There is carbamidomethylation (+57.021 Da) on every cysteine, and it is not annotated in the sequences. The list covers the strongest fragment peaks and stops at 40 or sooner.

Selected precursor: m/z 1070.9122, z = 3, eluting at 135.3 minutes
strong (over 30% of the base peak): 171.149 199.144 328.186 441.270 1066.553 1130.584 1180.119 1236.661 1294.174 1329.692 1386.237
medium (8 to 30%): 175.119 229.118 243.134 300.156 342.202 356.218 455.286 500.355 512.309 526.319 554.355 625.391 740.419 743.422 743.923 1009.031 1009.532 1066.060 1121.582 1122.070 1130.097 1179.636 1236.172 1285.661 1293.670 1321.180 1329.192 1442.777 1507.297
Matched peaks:
y1: 175.12
y4: 500.36
y12^2: 743.42
y17^2: 1009.03
y18^2: 1066.06
y22^2: 1293.67
y23^2: 1329.19
b2: 199.14
b3: 328.19
b4: 441.27
b5: 554.36
b6: 625.39
b7: 740.42
a2: 171.15
internal-VE: 229.12
internal-EL: 243.13
internal-LAD: 300.16
internal-VEL: 342.20
internal-ELL: 356.22
internal-VELL: 455.29
y12^2 M+1: 743.92
y17^2 M+1: 1009.53
y18^2 M+1: 1066.55
Sequences that fit:
- VVELLADIVQNSSLEDSQIEKERDVILR (90%)
PTMs: none; Molecular formula: C138H236N38O49; Share of listed intensity explained: 48%; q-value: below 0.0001; Protein match: Cytochrome b-c1 complex subunit 1, mitochondrial (Uqcrc1, Q9CZ13); Protein's organism: Mus musculus

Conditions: This sample is of Mus musculus origin. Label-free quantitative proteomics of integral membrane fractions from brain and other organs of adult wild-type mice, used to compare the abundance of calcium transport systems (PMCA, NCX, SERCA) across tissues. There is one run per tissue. Sample details: genotype: wild type; material: lung; extract: integral membrane fraction (carbonate-extracted); time: adult. The peptides result from digestion with trypsin.